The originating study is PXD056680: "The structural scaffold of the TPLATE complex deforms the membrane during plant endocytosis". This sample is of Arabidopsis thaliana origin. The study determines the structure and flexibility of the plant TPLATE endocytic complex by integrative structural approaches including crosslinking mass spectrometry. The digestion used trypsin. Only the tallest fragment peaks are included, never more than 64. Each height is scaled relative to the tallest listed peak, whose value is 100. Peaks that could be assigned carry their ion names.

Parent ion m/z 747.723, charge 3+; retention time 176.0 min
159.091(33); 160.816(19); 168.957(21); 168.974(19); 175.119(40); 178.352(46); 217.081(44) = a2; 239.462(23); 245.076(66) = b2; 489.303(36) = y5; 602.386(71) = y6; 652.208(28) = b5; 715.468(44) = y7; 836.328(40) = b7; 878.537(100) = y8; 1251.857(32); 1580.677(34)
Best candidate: DEYDELALAETIYIITAAVK (high)
Elemental formula: C102H161N21O35; Theoretical neutral mass: 2240.1464 Da; Measured neutral mass: 2240.147 Da